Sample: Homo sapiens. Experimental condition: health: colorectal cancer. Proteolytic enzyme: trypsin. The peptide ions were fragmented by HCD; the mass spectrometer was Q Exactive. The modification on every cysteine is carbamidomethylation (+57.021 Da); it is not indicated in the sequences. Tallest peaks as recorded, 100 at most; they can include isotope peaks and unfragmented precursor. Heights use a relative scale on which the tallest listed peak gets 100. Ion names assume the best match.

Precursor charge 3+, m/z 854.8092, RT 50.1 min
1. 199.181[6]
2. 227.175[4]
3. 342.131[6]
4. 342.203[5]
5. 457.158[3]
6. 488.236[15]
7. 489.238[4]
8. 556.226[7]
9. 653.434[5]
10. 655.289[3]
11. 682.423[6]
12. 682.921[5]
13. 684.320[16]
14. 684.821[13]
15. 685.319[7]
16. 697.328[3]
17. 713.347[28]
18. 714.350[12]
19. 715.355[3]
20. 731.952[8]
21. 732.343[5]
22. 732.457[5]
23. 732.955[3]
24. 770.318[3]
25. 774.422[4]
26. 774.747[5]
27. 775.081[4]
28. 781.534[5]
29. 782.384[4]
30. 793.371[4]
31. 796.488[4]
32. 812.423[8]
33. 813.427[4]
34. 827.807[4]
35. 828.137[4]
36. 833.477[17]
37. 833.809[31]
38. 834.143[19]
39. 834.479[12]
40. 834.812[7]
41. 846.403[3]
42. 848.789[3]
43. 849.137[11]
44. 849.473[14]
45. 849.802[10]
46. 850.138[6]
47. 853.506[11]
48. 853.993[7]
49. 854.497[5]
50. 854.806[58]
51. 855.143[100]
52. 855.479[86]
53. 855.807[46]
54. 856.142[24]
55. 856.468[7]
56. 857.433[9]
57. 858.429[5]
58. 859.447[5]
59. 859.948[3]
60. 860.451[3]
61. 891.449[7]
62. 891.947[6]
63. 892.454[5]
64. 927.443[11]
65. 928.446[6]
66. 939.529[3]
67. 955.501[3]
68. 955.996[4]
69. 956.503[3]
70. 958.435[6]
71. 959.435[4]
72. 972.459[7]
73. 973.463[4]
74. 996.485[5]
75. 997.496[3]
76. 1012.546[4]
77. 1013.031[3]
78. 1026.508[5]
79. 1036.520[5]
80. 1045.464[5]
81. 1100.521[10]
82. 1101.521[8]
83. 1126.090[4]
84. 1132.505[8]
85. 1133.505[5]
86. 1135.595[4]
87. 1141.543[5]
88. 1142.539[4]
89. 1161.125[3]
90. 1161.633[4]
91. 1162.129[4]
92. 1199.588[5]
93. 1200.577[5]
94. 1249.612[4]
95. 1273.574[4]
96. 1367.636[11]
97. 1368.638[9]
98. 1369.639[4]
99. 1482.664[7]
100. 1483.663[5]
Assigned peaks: 342.203 internal EIV | 653.434 b6 | 682.423 b12++ | 682.921 b12++ isotope | 731.952 b13++ | 732.457 b13++ isotope | 732.955 b13++ 2nd isotope | 774.422 y20+++ | 781.534 b7 | 833.477 parent-CH4SO+++ | 833.809 parent-CH4SO+++ isotope | 834.143 parent-CH4SO+++ 2nd isotope | 834.479 parent-CH4SO+++ 3rd isotope | 849.137 parent-NH3+++ | 849.473 parent-NH3+++ isotope | 849.802 parent-NH3+++ 2nd isotope | 850.138 parent-NH3+++ 3rd isotope | 854.806 parent+++ | 855.143 parent+++ isotope | 855.479 parent+++ 2nd isotope | 855.807 parent+++ 3rd isotope | 857.433 y7 | 859.447 y15-CH4SO++ | 859.948 y15-CH4SO++ isotope | 860.451 y15-CH4SO++ 2nd isotope | 891.449 y15++ | 891.947 y15++ isotope | 892.454 y15++ 2nd isotope | 939.529 b17++ | 955.501 y16++ | 955.996 y16++ isotope | 956.503 y16++ 2nd isotope | 972.459 y8 | 973.463 y8 isotope | 1036.520 y9-CH4SO | 1100.521 y9 | 1101.521 y9 isotope | 1135.595 y10-CH4SO | 1161.125 y20++ | 1161.633 y20++ isotope | 1162.129 y20++ 2nd isotope | 1199.588 y10
Peptide: KIANLLKPDKEIVQDGDHM[Oxidation]IIR - 90%
Molecular formula: C112H192N32O34S; Explained intensity: 60%; Backbone bonds with an ion: 8 of 21; Species: Homo sapiens; Measured neutral mass: 2561.406 Da; Order taken from the database: K1-I2, A3-L6, P8-I12, G16-D17, H18-R22